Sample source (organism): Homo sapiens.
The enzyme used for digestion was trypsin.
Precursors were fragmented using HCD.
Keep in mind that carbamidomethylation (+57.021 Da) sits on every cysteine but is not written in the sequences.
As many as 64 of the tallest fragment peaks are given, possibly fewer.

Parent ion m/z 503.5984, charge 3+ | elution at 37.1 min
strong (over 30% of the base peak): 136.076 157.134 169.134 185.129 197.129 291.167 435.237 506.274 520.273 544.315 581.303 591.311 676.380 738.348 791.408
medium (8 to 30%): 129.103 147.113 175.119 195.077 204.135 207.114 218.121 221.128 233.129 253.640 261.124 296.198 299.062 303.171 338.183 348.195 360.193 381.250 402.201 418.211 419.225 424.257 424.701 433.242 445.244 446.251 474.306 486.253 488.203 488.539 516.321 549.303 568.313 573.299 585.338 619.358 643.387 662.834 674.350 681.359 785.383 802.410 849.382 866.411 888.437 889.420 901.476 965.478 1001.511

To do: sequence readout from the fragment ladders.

Since the precursor at m/z 503.5984 has charge 3+, its neutral mass is 1507.773 Da.

The y ions, taken from the C-terminus, build up from water plus a proton (19.018):
y1 147.113: +128.095 = K
y2 204.135: +57.022 = G
y3 291.167: +87.032 = S
y4 419.225: +128.058 = Q
y5 520.273: +101.048 = T
y6 591.311: +71.038 = A
y7 738.348: +147.037 = M(+15.99)
y8 866.411: +128.063 = Q
y9 965.478: +99.067 = V
Last y ion to MH+: 543.30 = a gap of unknown composition

For the b series, read from the N-terminus and start from a proton (1.007):
b2 185.129: +184.122 = a gap that could be A + L/I
b3 348.195: +163.066 = Y
b4 445.244: +97.049 = P
b5 544.315: +99.071 = V
b6 643.387: +99.072 = V

Together the steps give [184.122]YPVVQM[+15.9949]ATQSGK, with each open stretch written as its mass.

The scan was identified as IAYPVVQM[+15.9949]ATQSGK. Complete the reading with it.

IA accounts for the 184.122 gap (calc. 184.121).
The peptide's calculated mass is 1507.770 Da.

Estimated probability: 0.99
Assignments:
- 129.10: y1-H2O
- 136.08: imm. Y
- 147.11: y1
- 157.13: a2
- 185.13: b2
- 204.14: y2
- 291.17: y3
- 296.20: int(PVV)
- 348.20: b3
- 360.19: int(YPV)
- 402.20: y4-NH3
- 419.23: y4
- 424.26: int(PVVQ)
- 424.70: y8-H2O++
- 445.24: b4
- 516.32: a5
- 520.27: y5
- 544.32: b5
- 549.30: y11-CH4SO++
- 573.30: y6-H2O
- 581.30: y11++
- 591.31: y6
- 643.39: b6
- 662.83: y12++
- 674.35: y7-CH4SO
- 738.35: y7
- 802.41: y8-CH4SO
- 849.38: y8-NH3
- 866.41: y8
- 901.48: y9-CH4SO
- 965.48: y9